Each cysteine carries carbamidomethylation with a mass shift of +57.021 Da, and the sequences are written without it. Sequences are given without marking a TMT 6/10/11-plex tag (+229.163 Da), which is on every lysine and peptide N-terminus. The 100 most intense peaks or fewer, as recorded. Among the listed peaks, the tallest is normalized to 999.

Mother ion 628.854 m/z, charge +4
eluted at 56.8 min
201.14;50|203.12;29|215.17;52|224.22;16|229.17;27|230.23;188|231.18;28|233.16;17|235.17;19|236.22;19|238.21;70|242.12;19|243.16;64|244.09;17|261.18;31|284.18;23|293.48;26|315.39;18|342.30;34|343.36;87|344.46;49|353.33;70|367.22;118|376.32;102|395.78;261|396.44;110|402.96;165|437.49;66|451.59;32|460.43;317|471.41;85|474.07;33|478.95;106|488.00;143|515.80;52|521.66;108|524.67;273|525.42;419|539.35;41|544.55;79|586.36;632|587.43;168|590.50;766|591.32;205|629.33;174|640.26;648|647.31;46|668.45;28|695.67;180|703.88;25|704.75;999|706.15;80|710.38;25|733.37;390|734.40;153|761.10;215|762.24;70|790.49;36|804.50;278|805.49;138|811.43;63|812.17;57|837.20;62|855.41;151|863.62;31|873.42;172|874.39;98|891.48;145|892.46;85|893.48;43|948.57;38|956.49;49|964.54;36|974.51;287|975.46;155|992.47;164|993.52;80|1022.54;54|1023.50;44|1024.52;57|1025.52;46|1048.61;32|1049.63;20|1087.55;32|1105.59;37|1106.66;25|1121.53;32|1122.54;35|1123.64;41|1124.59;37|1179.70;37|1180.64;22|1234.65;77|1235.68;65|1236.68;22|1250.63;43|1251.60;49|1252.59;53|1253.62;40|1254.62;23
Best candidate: LQDFASTIEVMEEGKK (99%)
Modifications: only the fixed ones
Molecular formula: C103[13C]12H189N22[15N]3O34S
Intensity explained: 61%
Backbone bonds with an ion: 13 of 15
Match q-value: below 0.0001
Protein: Myosin-11 (Myh11, O08638)
Stretches of unproven order: F4-A5, G14-K15
Matched peaks: b1 = 343.36, y2 2+ or b4 2+ = 367.22, y1 = 376.32, y3 2+ = 395.78, b5 2+ = 402.96, y4 2+ = 460.43, b2 = 471.41, b3 = 586.36, b3 M+1 = 587.43, y6 2+ = 590.50, y7 2+ = 640.26, y8 2+ = 704.75, b4 or y2 = 733.37, y9 2+ = 761.10, y3 = 790.49, b5 = 804.50, b5 M+1 = 805.49, y10 2+ = 811.43, y11 2+ = 855.41, b6-H2O = 873.42, b6 = 891.48, b6 M+1 = 892.46, b7-H2O = 974.51, b7 = 992.47, b7 M+1 = 993.52, y5 = 1048.61, y5 M+1 = 1049.63, b8-H2O = 1087.55, b8 = 1105.59, b8 M+1 = 1106.66, y6 = 1179.70, y6 M+1 = 1180.64, b9 = 1234.65, b9 M+1 = 1235.68

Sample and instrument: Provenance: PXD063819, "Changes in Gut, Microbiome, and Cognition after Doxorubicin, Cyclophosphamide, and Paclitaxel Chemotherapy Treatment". Sample: Mus musculus. The peptides result from digestion with trypsin. Instrument of acquisition: Orbitrap Eclipse. Fragment tolerance: 0.5 m/z.